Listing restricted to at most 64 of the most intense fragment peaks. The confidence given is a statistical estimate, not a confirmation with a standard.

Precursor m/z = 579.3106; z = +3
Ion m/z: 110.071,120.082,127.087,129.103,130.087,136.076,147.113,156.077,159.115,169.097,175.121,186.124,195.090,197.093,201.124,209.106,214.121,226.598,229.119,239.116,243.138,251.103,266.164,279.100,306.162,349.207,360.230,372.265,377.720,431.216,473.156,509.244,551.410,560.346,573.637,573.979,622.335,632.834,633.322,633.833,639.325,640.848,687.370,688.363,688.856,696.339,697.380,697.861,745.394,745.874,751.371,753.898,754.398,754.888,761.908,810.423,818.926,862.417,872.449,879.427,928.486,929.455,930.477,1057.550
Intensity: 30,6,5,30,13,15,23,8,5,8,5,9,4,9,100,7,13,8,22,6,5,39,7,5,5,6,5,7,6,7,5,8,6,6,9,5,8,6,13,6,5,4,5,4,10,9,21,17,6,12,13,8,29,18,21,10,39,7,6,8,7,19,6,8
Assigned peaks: 147.11 -> y1+, 360.23 -> y3+, 560.35 -> y5+, 349.21 -> y6++, 377.72 -> y7++, 640.85 -> y12++, 697.38 -> y13++, 761.91 -> y14++, 818.93 -> y15++, 214.12 -> b2+, 688.86 -> b13++, 745.87 -> b14++, 129.10 -> y1-H2O+, 130.09 -> y1-NH3+, 688.36 -> y13-H2O++, 810.42 -> y15-NH3++, 197.09 -> b2-NH3+, 186.12 -> a2+, 573.64 -> p-NH3+++, 110.07 -> imm H
Proposed peptide: VNELRPGTN(deam)GHSLNVK
Confidence: 95%
Elemental formula: C73H122N24O25
Monoisotopic mass: 1734.9013 Da
Mass error: +5.0 ppm
Matched intensity: 36%
Bond coverage: 10 of 15
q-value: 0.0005
Observed mass: 1734.910 Da

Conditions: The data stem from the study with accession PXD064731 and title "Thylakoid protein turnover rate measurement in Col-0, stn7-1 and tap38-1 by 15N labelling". organism=Arabidopsis thaliana. Conditions of this sample: strain: Col-0; genotype: wild type; treatment: 15N metabolic labelling. Digestion: trypsin. The measurements used Orbitrap Exploris 240 as the mass spectrometer and HCD for fragmentation.